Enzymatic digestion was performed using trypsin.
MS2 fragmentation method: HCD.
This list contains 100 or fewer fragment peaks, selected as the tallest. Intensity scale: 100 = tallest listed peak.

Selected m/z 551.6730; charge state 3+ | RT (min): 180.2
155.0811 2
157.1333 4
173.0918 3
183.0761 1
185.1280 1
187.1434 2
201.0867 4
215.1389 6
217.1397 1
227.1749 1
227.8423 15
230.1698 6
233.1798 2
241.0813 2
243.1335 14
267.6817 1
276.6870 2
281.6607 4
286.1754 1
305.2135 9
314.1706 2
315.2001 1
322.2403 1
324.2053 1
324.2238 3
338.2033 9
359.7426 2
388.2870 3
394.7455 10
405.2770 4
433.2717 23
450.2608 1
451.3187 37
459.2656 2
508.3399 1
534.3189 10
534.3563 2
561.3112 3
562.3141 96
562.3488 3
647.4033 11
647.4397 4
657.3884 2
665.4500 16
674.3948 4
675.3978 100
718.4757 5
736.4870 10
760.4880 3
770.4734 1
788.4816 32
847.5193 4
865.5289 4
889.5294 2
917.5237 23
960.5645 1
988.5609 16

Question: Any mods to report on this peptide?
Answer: Yes, list a TMTpro tag on the N-terminus and a TMTpro tag on K9.

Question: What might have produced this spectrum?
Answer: (tmtpro)-QELLEALTK(tmtpro) 99%

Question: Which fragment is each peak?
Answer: [(451.32, "y1"), (276.69, "y2(2+)"), (665.45, "y3"), (736.49, "y4"), (865.53, "y5"), (433.27, "b1"), (562.31, "b2"), (675.40, "b3"), (788.48, "b4"), (917.52, "b5"), (988.56, "b6"), (534.36, "y2-H2O"), (267.68, "y2-H2O(2+)"), (647.44, "y3-H2O"), (324.22, "y3-H2O(2+)"), (718.48, "y4-H2O"), (359.74, "y4-H2O(2+)"), (847.52, "y5-H2O"), (657.39, "b3-H2O"), (770.47, "b4-H2O"), (405.28, "a1"), (534.32, "a2"), (647.40, "a3"), (760.49, "a4"), (889.53, "a5"), (960.56, "a6"), (157.13, "internal-AL-CO"), (173.09, "internal-EA-CO"), (183.08, "internal-EA-H2O"), (185.13, "internal-AL"), (187.14, "internal-LT-CO"), (201.09, "internal-EA"), (215.14, "internal-LT"), (227.17, "internal-LL"), (243.13, "internal-EL"), (286.18, "internal-ALT"), (314.17, "internal-LEA"), (305.21, "cleaved tag")]

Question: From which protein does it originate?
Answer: X-ray repair cross-complementing protein 6 (XRCC6, P12956), residues 597 to 605.